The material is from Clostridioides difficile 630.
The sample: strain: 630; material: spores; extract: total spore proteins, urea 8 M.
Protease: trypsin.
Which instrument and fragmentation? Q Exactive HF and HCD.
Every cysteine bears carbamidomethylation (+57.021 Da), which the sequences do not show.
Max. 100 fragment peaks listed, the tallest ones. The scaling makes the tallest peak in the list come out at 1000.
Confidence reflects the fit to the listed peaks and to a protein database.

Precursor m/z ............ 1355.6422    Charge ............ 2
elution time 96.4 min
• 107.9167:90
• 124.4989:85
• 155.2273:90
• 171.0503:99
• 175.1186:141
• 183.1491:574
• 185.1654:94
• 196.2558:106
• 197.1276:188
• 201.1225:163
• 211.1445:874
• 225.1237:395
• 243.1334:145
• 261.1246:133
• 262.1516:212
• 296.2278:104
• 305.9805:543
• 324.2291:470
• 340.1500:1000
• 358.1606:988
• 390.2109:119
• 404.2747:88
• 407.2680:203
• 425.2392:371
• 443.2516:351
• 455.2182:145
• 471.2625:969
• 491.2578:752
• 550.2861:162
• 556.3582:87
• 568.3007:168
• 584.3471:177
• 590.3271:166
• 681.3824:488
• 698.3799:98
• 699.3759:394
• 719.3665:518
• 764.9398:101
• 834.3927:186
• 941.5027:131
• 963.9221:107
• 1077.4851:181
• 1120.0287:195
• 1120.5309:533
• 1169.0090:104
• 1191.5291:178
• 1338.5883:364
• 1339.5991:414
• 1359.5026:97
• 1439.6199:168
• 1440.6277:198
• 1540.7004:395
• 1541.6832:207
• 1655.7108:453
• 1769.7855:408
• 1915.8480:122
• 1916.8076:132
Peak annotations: none made
Shortlist: no reliable match
Neutral mass: 2709.270 Da